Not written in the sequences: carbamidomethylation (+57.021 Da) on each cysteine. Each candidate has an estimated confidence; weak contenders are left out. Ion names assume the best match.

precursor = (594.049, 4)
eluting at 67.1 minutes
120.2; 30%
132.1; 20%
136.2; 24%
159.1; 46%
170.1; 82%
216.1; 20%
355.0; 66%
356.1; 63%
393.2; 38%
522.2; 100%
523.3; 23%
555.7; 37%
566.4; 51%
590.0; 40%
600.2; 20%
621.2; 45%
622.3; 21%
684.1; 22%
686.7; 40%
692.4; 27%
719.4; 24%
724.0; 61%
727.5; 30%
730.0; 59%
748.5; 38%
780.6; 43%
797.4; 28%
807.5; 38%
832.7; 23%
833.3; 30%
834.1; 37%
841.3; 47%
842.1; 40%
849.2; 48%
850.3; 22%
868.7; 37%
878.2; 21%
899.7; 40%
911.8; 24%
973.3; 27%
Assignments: y3 393.2 | y4 522.2 | y5 621.2 | y6 692.4 | y7 807.5 | y15++ 780.6 | y16++ 849.2 | y16+++ 566.4 | y17++ 899.7 | y18++ 973.3 | y19+++ 686.7 | y20+++ 730.0 | b13++ 727.5 | b15++ 841.3 | b15-H2O++ 832.7 | y17+++ or b10++ 600.2 | immonium F 120.2 | immonium W 159.1 | y4 iso1 523.3 | y5 iso1 622.3
Putative peptide: WEIFTHGGRNPTGIDAVEFAR
Confidence in the match: 99%
Calculated monoisotopic mass: 2372.1662 Da | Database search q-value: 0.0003 | Protein: Imidazole glycerol phosphate synthase subunit HisF (hisF, A9W5U0) | Residues: 143-163 | Stretches of unproven order: G7-G13, F19-R21

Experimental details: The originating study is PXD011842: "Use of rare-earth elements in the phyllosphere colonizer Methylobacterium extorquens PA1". Source organism: Methylorubrum extorquens PA1. Conditions of this sample: strain: PA1; material: bacterial cells. The peptides result from digestion with trypsin. Spectra were recorded on Orbitrap Fusion using HCD fragmentation. The fragment scans are low resolution (about ±0.5 m/z).